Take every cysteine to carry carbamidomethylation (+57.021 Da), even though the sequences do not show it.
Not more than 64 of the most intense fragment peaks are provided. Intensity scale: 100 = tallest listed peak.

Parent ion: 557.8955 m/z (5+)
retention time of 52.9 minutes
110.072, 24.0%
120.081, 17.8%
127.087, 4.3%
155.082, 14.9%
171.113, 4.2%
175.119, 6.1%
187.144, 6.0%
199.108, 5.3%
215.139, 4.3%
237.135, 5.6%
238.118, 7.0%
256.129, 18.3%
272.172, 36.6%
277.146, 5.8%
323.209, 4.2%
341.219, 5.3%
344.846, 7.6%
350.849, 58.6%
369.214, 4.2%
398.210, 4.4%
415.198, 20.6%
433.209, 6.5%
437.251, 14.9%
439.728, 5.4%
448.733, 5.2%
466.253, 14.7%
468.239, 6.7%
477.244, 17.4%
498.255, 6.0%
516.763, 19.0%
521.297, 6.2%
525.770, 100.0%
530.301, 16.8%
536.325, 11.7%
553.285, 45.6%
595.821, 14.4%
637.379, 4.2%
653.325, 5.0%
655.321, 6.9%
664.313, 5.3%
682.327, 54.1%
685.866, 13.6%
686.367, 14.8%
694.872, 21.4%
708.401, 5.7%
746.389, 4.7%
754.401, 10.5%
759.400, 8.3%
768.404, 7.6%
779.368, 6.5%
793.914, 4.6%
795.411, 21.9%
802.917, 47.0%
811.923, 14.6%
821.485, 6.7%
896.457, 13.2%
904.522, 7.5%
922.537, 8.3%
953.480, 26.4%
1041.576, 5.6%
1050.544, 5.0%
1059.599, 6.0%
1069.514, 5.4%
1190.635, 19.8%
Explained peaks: {"y1 +R": 175.119, "y2 +P": 272.172, "y4 +GH": 466.253, "y5 +S": 553.285, "y5(2+)": 277.146, "y6 +E": 682.327, "y7 +L": 795.411, "y7(2+)": 398.210, "y8 +T": 896.457, "y8(2+)": 448.733, "y9 +G": 953.480, "y9(2+)": 477.244, "y10(2+) +P": 525.770, "y10(3+)": 350.849, "b4": 437.251, "b5 +V": 536.325, "b7 +TA": 708.401, "b8 +L": 821.485, "b9 +T": 922.537, "b10 +H": 1059.599, "b10(2+)": 530.301, "b11 +M": 1190.635, "b11(2+)": 595.821, "b13(2+) +PT": 694.872, "b14(2+) +F": 768.404, "b15(2+) +S": 811.923, "y6-H2O": 664.313, "y8-H2O(2+)": 439.728, "y9-H2O(2+)": 468.239, "y10-H2O(2+)": 516.763, "b9-H2O": 904.522, "b10-H2O": 1041.576, "b10-H2O(2+)": 521.297, "b13-H2O(2+)": 685.866, "b14-H2O(2+)": 759.400, "b15-H2O(2+)": 802.917, "int PG-CO": 127.087, "int PG": 155.082, "int PT-CO": 171.113, "int LT-CO": 187.144, "int PT": 199.108, "int LT": 215.139, "int VH": 237.135, "int PGT-H2O": 238.118, "int PGT": 256.129, "int IPGT": 369.214, "int PTFS": 433.209, "int PGTLE": 498.255, "imm(H)": 110.072, "imm(F)": 120.081, "b13-H2O(2+) iso1": 686.367}
ID: LSVHVTALTHMPTFSIPGTLESGHPR
Assignment confidence: 0.99
Modified residues: none | Monoisotopic mass: 2784.4381 Da | Share of listed intensity explained: 90% | Protein's organism: Homo sapiens

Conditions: Source organism: Homo sapiens. The proteins underwent trypsin digestion. Fragmentation method: HCD.